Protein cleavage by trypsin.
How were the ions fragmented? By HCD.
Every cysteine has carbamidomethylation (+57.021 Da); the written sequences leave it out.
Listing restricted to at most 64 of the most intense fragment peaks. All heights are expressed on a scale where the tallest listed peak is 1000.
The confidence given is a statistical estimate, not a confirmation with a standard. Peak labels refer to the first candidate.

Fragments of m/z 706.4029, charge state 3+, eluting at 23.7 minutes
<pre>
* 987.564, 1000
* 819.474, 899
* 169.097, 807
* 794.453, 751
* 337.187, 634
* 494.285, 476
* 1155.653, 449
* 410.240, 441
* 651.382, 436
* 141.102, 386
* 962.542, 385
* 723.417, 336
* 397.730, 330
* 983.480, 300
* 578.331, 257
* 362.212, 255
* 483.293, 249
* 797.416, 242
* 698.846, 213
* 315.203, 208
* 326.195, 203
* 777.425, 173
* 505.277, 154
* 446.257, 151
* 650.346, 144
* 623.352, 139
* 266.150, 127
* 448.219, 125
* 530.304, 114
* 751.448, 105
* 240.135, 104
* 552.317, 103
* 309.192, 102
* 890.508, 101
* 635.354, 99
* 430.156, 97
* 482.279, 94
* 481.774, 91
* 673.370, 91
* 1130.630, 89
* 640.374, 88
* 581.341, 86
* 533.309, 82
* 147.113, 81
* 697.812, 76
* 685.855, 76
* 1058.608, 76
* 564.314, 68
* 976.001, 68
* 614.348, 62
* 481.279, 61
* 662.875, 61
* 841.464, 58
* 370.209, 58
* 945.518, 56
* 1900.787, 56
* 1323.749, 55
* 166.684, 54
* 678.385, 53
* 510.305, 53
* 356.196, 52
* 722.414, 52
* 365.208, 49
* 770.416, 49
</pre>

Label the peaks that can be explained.
* 147.11 = y1 +K
* 315.20 = y3 +PA
* 483.29 = y5 +PA
* 651.38 = y7 +PA
* 326.20 = y7++
* 722.41 = y8 +A
* 819.47 = y9 +P
* 410.24 = y9++
* 890.51 = y10 +A
* 987.56 = y11 +P
* 494.29 = y11++
* 1058.61 = y12 +A
* 1155.65 = y13 +P
* 578.33 = y13++
* 1323.75 = y15 +PA
* 510.31 = b5
* 581.34 = b6 +A
* 723.42 = b8 +AA
* 362.21 = b8++
* 794.45 = b9 +A
* 397.73 = b9++
* 446.26 = b10++ +P
* 962.54 = b11 +A
* 481.77 = b11++
* 530.30 = b12++ +P
* 1130.63 = b13 +A
* 614.35 = b14++ +P
* 564.31 = b6-NH3
* 635.35 = b7-NH3
* 777.43 = b9-NH3
* 945.52 = b11-NH3
* 141.10 = internal AP-CO
* 169.10 = internal AP
* 240.14 = internal AAP
* 266.15 = internal PAP
* 337.19 = internal APAP
* 481.28 = internal PVAAAA
* 505.28 = internal PAPAPA
* 482.28 = b11++ iso1

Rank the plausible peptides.
[Carbamyl]-KPVAAAAAAPAPAPAPAPAPAPAK - 99%

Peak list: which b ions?
b5, b6, b8, b9, b10, b11, b12, b13 and b14.

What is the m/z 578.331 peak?
mz=578.331; ion=y13++; description=the last 13 residues (PAPAPAPAPAPAK), charge 2+